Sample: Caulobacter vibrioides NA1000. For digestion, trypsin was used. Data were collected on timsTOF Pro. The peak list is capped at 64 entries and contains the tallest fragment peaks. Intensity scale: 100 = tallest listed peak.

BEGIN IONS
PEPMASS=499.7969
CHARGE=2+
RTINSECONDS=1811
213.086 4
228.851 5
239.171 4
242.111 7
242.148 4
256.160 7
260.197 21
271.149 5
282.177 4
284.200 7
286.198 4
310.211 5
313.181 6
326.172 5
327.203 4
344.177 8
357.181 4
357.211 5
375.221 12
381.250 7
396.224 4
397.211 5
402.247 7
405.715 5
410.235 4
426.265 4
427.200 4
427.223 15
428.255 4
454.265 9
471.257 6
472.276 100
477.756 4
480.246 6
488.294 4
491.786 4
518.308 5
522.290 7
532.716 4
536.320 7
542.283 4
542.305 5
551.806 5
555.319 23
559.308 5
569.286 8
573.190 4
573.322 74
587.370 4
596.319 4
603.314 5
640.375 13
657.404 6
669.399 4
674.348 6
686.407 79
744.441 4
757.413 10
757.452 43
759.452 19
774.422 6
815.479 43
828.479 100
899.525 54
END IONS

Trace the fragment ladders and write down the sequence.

The 2+ precursor at m/z 499.7969 corresponds to a neutral mass of 997.579 Da.

y ions: C-terminus first, starting mass water plus a proton (19.018):
y2 260.197: +241.179 = a gap consistent with K + L/I
y3 375.221: +115.024 = D
y4 472.276: +97.055 = P
y5 573.322: +101.046 = T
y6 686.407: +113.085 = L/I
y7 757.452: +71.045 = A
y8 828.479: +71.027 = A
y9 899.525: +71.046 = A
The last y ion falls 99.06 short of MH+, which corresponds to V

In the b series, reading runs from the N-terminus and begins at a proton (1.007):
b(n) 242.148: +241.141 = a gap consistent with L/I + Q
b(n) 313.181: +71.033 = A
b(n) 426.265: +113.084 = L/I

Result: VAAALTPD<241.179>, incomplete where a mass is shown. Mass does not tell L from I, so L stands for either.

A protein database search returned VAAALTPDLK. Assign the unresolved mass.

241.179: LK, 241.179 by calculation
Total: 997.581 Da calculated, 997.579 Da from the precursor.

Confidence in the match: confident
Annotation: y8 (828.479), y4 (472.276), y6 (686.407), y5 (573.322), y9 (899.525), y7 (757.452), y5-H2O (555.319), y2 (260.197), y3 (375.221), y4-H2O (454.265), b4 (313.181), int PDL (326.172), y3-H2O (357.211), b3 (242.148), int AAAL (327.203), int PD (213.086), b5 (426.265)